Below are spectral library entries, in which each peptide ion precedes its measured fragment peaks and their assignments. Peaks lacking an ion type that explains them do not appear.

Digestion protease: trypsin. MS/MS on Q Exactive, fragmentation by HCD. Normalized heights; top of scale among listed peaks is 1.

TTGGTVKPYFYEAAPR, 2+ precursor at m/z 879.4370
m/z 1113.535 intensidad 1.000 [y(9)]; m/z 1241.632 intensidad 0.192 [y(10)]; m/z 400.182 intensidad 0.136 [b(5)-H2O]; m/z 414.245 intensidad 0.117 [y(4)]; m/z 499.251 intensidad 0.102 [b(6)-H2O]
m/z 255.145 intensidad 0.072 [y(2)-NH3]; m/z 299.135 intensidad 0.070 [b(4)-H2O]; m/z 203.103 intensidad 0.064 [b(2)]; m/z 853.420 intensidad 0.054 [y(7)]; m/z 1016.485 intensidad 0.053 [y(8)]
m/z 706.352 intensidad 0.052 [y(6)]; m/z 198.087 intensidad 0.052 [internal TGG-H2O]; m/z 317.144 intensidad 0.051 [b(4)]; m/z 216.098 intensidad 0.051 [internal TGG]; m/z 228.171 intensidad 0.047 [internal VK]
m/z 272.170 intensidad 0.047 [y(2)]; m/z 1340.688 intensidad 0.046 [y(11)]; m/z 175.107 intensidad 0.043 [a(2)]; m/z 418.193 intensidad 0.041 [b(5)]; m/z 159.076 intensidad 0.040 [internal TG]
m/z 185.092 intensidad 0.035 [b(2)-H2O]; m/z 543.286 intensidad 0.033 [y(5)]; m/z 201.123 intensidad 0.030 [internal TV]; m/z 517.262 intensidad 0.030 [b(6)]; m/z 408.190 intensidad 0.029 [internal PYF]
m/z 136.075 intensidad 0.028 [Imm-Y]; m/z 343.209 intensidad 0.027 [y(3)]; m/z 870.443 intensidad 0.027 [prec-H2O 2+]; m/z 120.081 intensidad 0.026 [Imm-F]; m/z 315.166 intensidad 0.024 [internal GGTV]
m/z 233.128 intensidad 0.023 [internal PY-CO]; m/z 261.123 intensidad 0.022 [internal PY]; m/z 1223.627 intensidad 0.022 [y(10)-H2O]; m/z 173.128 intensidad 0.021 [internal TV-CO]; m/z 700.301 intensidad 0.021 [internal PYFYE]
m/z 621.320 intensidad 0.021 [y(10) 2+]; m/z 242.114 intensidad 0.020 [b(3)-H2O]; m/z 240.134 intensidad 0.019 [internal AAP]; m/z 175.120 intensidad 0.019 [y(1)]; m/z 557.270 intensidad 0.016 [y(9) 2+]
m/z 389.217 intensidad 0.014 [internal KPY]; m/z 326.182 intensidad 0.013 [y(3)-NH3]; m/z 311.137 intensidad 0.013 [internal YF]; m/z 158.092 intensidad 0.011 [y(1)-NH3]; m/z 183.113 intensidad 0.011 [internal TV-H2O]
m/z 289.150 intensidad 0.011 [a(4)]
Confidence: 0.90

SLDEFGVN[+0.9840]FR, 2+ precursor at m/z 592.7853
m/z 322.188 intensidad 1.000 [y(2)]; m/z 173.129 intensidad 0.808 [a(2)]; m/z 120.081 intensidad 0.374 [Imm-F]; m/z 201.124 intensidad 0.172 [b(2)]; m/z 984.449 intensidad 0.167 [y(8)]
m/z 245.076 intensidad 0.117 [internal DE]; m/z 175.119 intensidad 0.112 [y(1)]; m/z 740.376 intensidad 0.100 [y(6)]; m/z 437.215 intensidad 0.085 [y(3)]; m/z 316.151 intensidad 0.071 [b(3)]
m/z 217.081 intensidad 0.066 [internal DE-CO]; m/z 272.125 intensidad 0.065 [internal GVN[+0.9840]]; m/z 869.421 intensidad 0.053 [y(7)]; m/z 305.162 intensidad 0.047 [y(2)-NH3]; m/z 229.119 intensidad 0.046 [internal LD]
m/z 158.092 intensidad 0.032 [y(1)-NH3]
Confidence: 0.99

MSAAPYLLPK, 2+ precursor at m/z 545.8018
m/z 374.208 intensidad 1.000 [internal PYL]; m/z 272.106 intensidad 0.667 [b(3)-H2O]; m/z 244.166 intensidad 0.593 [y(2)]; m/z 201.069 intensidad 0.428 [b(2)-H2O]; m/z 191.085 intensidad 0.384 [a(2)]
m/z 730.450 intensidad 0.362 [y(6)]; m/z 290.117 intensidad 0.309 [b(3)]; m/z 487.292 intensidad 0.268 [internal PYLL]; m/z 129.102 intensidad 0.222 [y(1)-H2O]; m/z 219.080 intensidad 0.221 [b(2)]
m/z 357.250 intensidad 0.195 [y(3)]; m/z 147.113 intensidad 0.164 [y(1)]; m/z 959.557 intensidad 0.158 [y(9)]; m/z 445.244 intensidad 0.134 [internal APYL]; m/z 365.729 intensidad 0.115 [y(6) 2+]
m/z 226.155 intensidad 0.113 [y(2)-H2O]; m/z 136.076 intensidad 0.110 [Imm-Y]; m/z 872.521 intensidad 0.108 [y(8)]; m/z 130.086 intensidad 0.100 [y(1)-NH3]; m/z 470.334 intensidad 0.088 [y(4)]
m/z 801.488 intensidad 0.086 [y(7)]; m/z 230.114 intensidad 0.083 [internal SAA]; m/z 332.161 intensidad 0.071 [internal APY]; m/z 633.400 intensidad 0.043 [y(5)]; m/z 403.198 intensidad 0.037 [internal AAPY]
m/z 212.103 intensidad 0.034 [internal SAA-H2O]; m/z 584.349 intensidad 0.032 [internal PYLLP]; m/z 361.156 intensidad 0.026 [b(4)]
Confidence: 0.99